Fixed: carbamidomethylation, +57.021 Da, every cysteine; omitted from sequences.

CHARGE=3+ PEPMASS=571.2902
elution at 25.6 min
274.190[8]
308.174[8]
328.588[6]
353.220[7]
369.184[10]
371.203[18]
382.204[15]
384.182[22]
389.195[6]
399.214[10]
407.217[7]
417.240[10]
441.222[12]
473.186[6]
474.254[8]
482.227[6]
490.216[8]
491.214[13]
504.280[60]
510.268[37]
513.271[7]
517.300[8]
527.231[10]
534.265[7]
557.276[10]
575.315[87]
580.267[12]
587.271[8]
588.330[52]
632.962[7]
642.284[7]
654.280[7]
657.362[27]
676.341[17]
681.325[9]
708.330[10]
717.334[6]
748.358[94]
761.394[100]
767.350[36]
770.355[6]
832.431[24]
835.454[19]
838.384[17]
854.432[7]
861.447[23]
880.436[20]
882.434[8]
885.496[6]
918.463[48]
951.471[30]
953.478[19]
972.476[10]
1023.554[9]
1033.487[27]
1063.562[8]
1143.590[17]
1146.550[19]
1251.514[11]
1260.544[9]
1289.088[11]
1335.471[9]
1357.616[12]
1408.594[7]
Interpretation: TTHGLPCLAWASAQAK
Assignment confidence: 0.90
Alternatives: none found
Chemical formula: C75H118N22O22S
Calculated mass: 1710.8512 Da
Precursor mass error: -1.4 ppm
Cleavages seen: 6 of 15
Neutral mass: 1710.849 Da
Cleavage: one end was not made by the enzyme
Residues whose order the peaks leave open: T1-L5, P6-C7, S12-K16
Assignments: 308.174: int HGL, 384.182: b7^2+, 504.280: y5, 510.268: b5, 575.315: y6, 761.394: y7, 767.350: b7, 832.431: y8, 880.436: b8, 951.471: b9

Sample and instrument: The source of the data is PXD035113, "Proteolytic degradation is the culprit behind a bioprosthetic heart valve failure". The biological material was derived from Homo sapiens. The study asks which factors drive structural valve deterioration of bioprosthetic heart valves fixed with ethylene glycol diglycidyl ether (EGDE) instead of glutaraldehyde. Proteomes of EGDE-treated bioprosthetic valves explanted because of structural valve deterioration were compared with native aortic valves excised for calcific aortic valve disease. For digestion, trypsin was used. Instrument: maXis.